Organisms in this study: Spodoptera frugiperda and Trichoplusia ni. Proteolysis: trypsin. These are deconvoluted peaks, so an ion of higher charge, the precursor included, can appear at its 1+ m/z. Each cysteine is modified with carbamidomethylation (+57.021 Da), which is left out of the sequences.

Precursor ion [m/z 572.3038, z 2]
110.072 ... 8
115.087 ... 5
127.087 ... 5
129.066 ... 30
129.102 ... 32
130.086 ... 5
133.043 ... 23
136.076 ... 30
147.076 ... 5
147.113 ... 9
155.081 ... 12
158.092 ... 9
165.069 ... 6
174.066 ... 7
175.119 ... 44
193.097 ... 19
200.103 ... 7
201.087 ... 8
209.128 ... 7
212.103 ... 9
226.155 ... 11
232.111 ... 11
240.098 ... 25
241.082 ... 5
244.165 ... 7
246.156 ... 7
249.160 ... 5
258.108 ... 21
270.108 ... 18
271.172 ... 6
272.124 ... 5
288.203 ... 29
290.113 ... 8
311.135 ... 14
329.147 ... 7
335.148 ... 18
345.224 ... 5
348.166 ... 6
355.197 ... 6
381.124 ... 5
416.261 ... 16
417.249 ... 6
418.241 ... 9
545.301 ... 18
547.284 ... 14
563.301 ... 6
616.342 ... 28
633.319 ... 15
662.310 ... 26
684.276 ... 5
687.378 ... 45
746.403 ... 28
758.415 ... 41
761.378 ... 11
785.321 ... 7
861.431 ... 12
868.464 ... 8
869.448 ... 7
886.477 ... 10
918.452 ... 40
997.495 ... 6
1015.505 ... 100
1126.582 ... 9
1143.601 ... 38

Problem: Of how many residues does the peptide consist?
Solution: 10 residues.

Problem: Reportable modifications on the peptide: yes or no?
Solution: No modifications to list.

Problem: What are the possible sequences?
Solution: KPGDLSEELR
Confidence: very high, 99%

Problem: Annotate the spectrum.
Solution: y1-NH3 158.09, y1 175.12, b2-NH3 209.13, b2 226.16, internal PGD 270.11, y2 288.20, y3 417.25, p-H2O++ 563.30, y5 633.32, y6 746.40, y7 861.43, y8 918.45, y9-H2O 997.50, y9 1015.51, p 1143.60